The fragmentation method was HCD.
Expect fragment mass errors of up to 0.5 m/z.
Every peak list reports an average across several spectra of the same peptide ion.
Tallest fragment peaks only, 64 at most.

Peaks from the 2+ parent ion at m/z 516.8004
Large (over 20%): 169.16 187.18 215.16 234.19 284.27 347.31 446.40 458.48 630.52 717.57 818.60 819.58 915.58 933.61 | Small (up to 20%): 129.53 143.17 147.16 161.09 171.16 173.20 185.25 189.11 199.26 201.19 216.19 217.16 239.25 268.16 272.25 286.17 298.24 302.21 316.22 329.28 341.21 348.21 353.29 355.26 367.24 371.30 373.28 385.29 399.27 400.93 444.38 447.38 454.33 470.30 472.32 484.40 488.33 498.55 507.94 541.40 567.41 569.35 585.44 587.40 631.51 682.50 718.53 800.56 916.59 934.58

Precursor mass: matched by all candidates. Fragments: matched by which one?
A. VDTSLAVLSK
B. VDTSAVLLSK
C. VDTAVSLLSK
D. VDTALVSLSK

A.

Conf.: 0.99
Fragment assignments: y1 (147.16), a2 (187.18), b2 (215.16), y2 (234.19), b3-H2O (298.24), b3 (316.22), y3-H2O (329.28), y3 (347.31), b4-H2O (385.29), y8-H2O(2+) (400.93), y4 (446.40), y4+i (447.38), y9-H2O(2+) (458.48), a5 (488.33), precursor-H2O(2+) (507.94), b6-H2O (569.35), b6 (587.40), y6 (630.52), y6+i (631.51), y7 (717.57), y7+i (718.53), y8-H2O (800.56), y8 (818.60), y8+i (819.58), y9 (933.61), y9+i (934.58)